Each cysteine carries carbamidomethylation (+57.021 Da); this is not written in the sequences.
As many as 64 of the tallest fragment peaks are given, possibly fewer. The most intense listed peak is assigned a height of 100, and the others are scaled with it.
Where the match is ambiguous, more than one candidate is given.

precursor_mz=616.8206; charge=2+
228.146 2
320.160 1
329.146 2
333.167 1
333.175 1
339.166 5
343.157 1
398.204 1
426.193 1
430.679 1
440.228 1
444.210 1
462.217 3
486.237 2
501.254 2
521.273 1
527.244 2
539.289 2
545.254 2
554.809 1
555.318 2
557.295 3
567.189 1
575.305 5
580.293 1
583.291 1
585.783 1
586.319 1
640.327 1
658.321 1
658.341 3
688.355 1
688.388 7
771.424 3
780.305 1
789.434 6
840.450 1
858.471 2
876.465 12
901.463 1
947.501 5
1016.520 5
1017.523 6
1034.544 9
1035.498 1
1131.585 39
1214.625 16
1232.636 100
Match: TPSASTLIEGEK
Posterior probability: 0.99
Modified residues: none; Elemental formula: C52H89N13O21; Calculated monoisotopic mass: 1231.6296 Da; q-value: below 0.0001; Protein match: Small heat shock protein (CCNA_02341, A0A0H3CAF1); Residues: 139-150; Species: Caulobacter vibrioides; Precursor neutral mass: 1231.627 Da; Order not shown by the fragments: G10-K12
Assignments: 1232.636 = prec | 1131.585 = y11 | 876.465 = y8 | 1034.544 = y10 | 688.388 = y6 | 789.434 = y7 | 1017.523 = y10-NH3 | 1016.520 = y10-H2O | 575.305 = y5 | 947.501 = y9 | 339.166 = b4-H2O | 771.424 = b8 | 557.295 = y5-H2O | 462.217 = y4 | 658.341 = b7 | 527.244 = b6-H2O | 545.254 = b6 | 444.210 = b5 | 426.193 = b5-H2O | 640.327 = b7-H2O | 333.175 = y3

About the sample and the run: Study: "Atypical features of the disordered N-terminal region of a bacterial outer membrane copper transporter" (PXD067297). The sample was prepared from Caulobacter vibrioides NA1000. Sample details: strain: NA1000; medium: PYE. Digestion enzyme: trypsin. Data acquired on timsTOF Pro.